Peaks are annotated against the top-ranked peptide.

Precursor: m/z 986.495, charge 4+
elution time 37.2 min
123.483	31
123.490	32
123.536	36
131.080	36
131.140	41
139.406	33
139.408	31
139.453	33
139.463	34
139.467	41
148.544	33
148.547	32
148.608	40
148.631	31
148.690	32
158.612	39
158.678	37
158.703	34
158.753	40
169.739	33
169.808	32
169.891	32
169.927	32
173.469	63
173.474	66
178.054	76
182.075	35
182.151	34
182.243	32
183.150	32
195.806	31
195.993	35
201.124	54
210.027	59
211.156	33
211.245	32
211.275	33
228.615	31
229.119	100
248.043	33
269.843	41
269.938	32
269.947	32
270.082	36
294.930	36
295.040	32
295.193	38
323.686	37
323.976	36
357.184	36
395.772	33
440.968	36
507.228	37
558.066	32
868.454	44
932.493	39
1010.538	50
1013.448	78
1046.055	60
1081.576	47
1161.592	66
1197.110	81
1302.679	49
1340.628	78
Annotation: b2 229.119; y22^2+ 1197.110; b14 1340.628; y21^2+ 1161.592; y19^2+ 1046.055; a2 201.124; y18^2+ 1010.538; y20^2+ 1081.576; y24^3+ 868.454; y16^2+ 932.493
Candidate: DLVPGSHASTFGGNPLAC[Carbamidomethyl]AAGVAVFETIEKENLLDNTK (0.60)
Neutral mass: 3941.951 Da

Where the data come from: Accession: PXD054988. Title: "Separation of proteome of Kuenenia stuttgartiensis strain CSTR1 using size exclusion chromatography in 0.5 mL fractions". The sample comes from Candidatus Kuenenia stuttgartensis. Experimental condition: run type: fraction series; strain: CSTR1; material: cell extract; extract: size exclusion fraction F18 (0.5 mL); fraction: F18. enzyme=trypsin. Instrument: Orbitrap Fusion (fragmentation by HCD).